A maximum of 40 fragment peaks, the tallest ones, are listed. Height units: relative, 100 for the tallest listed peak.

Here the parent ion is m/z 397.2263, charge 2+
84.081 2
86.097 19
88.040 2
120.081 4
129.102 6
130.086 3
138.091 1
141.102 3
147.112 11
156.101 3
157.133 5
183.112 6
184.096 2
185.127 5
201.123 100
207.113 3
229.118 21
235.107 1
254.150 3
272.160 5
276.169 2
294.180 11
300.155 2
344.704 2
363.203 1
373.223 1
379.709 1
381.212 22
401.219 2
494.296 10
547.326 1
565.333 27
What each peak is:
147.11	y1 +K
294.18	y2 +F
381.21	y3 +S
494.30	y4 +I
565.33	y5 +A
229.12	b2 +DL
300.16	b3 +A
129.10	y1-H2O
130.09	y1-NH3
276.17	y2-H2O
363.20	y3-H2O
547.33	y5-H2O
88.04	a1
201.12	a2
272.16	a3
157.13	internal LA-CO
185.13	internal LA
207.11	internal SF-CO
235.11	internal SF
84.08	Imm-K-NH3
86.10	Imm-L/I
120.08	Imm-F
Best match: DLAISFK [99%]
PTMs: none; Chemical formula: C37H60N8O11; Monoisotopic mass: 792.4382 Da; Error: -0.1 ppm; Explained intensity: 92%; Bond coverage: 5 of 6; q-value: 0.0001; Source protein: Oligopeptide ABC transporter ATP-binding protein (BATR1942_03365, A0ABM5LUV5); Protein positions: 9-15; Protein's organism: Bacillus atrophaeus

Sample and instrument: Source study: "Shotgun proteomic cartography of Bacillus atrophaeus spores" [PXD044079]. Source species: Bacillus atrophaeus ATCC 9372. Conditions of this sample: strain: ATCC 9372; material: spores; extract: SDS-PAGE single band, trypsin digest. Digestion was done with trypsin. Instrument for these spectra: Q Exactive HF.